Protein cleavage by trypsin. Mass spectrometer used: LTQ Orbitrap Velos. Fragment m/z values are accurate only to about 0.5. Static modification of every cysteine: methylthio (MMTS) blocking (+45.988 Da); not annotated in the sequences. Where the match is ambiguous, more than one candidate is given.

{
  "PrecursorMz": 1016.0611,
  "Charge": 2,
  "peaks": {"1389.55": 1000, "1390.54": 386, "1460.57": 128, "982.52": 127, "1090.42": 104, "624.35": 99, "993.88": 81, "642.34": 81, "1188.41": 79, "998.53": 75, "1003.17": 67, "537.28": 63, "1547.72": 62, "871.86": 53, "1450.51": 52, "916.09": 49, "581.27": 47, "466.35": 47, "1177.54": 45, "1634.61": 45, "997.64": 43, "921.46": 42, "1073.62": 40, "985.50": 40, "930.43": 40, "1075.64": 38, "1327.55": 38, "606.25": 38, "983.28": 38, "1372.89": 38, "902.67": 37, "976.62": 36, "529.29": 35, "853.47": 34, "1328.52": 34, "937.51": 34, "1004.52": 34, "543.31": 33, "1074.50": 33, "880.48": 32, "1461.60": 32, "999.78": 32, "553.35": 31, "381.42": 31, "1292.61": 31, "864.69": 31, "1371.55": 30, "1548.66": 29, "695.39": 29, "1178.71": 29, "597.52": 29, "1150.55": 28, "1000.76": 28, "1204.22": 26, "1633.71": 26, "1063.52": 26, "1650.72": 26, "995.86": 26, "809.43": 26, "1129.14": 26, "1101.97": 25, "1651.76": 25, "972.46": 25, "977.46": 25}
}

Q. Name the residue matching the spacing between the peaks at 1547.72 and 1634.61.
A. The gap amounts to 86.89; the matching residue is serine (S) at residue mass 87.03.

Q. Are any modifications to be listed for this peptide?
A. None.

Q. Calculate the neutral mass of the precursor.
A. By the relation M = (m/z − 1.00728) × 2, M is 2030.108 Da.

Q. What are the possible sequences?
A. ILVASSAPDSPIAEVSISFK - very likely

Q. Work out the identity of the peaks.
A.
466.35 b5-H2O
543.31 a6
553.35 b6-H2O
581.27 y5
624.35 b7-H2O
642.34 b7
695.39 y13²⁺
809.43 y7
853.47 y17²⁺
880.48 y8
1090.42 y10
1177.54 y11
1178.71 y11 isotope
1292.61 y12
1371.55 y13-H2O
1389.55 y13
1390.54 y13 isotope
1450.51 b15
1460.57 y14
1461.60 y14 isotope
1547.72 y15
1548.66 y15 isotope
1634.61 y16
1650.72 b17
1651.76 b17 isotope